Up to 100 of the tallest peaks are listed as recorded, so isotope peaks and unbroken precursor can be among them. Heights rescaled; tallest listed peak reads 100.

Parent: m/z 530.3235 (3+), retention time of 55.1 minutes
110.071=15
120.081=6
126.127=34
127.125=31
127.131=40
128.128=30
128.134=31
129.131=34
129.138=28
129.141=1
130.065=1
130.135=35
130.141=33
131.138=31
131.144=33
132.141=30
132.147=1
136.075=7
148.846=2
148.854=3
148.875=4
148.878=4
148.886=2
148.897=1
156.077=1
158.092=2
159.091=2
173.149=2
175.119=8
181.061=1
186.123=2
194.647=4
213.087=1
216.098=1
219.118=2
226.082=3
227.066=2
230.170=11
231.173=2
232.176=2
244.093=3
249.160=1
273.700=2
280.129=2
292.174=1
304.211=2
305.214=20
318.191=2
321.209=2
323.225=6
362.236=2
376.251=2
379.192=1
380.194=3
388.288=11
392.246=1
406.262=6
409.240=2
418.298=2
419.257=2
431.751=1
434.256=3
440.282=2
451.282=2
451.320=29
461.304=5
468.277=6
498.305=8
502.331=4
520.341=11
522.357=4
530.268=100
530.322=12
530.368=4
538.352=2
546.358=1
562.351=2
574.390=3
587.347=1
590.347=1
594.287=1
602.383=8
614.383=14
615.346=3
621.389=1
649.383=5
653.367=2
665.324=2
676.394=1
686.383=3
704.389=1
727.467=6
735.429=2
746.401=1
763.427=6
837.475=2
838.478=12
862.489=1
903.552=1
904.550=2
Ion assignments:
- 451.320: y1
- 614.383: y2
- 727.467: y3
- 520.341: b2
- 649.383: b3
- 763.427: b4
- 862.489: b5
- 431.751: b5++
- 502.331: b2-H2O
- 746.401: b4-NH3
- 621.389: a3
- 735.429: a4
- 530.322: prec+++
- 676.394: K[TMTpro]EN internal
- 136.075: Y immonium
- 305.214: cleaved tag
- 126.127: tag reporter
- 127.125: tag reporter
- 127.131: tag reporter
- 128.128: tag reporter
- 128.134: tag reporter
- 129.131: tag reporter
- 129.138: tag reporter
- 129.141: tag reporter
- 130.135: tag reporter
- 130.141: tag reporter
- 131.138: tag reporter
- 131.144: tag reporter
- 132.141: tag reporter
- 132.147: tag reporter
Interpretation: SK[TMTpro]ENVLYK[TMTpro]
Confidence in the match: 99%
Modifications: a TMTpro tag on K2 and a TMTpro tag on K8; Chemical formula: C60[13C]14H123N13[15N]4O20; Intensity explained: 62%; Cleavages seen: 6 of 7; Protein match: 26S proteasome regulatory subunit 4 (Psmc1, P62192); Organism: Mus musculus; Stretches of unproven order: S1-K2

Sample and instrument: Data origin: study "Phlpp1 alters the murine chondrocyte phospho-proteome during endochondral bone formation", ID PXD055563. The sample material stems from Mus musculus. Conditions of this sample: material: chondrocytes; extract: total protein (unenriched); fraction: 06. For digestion, trypsin was used. The mass spectrometer used for acquisition was Orbitrap Fusion Lumos.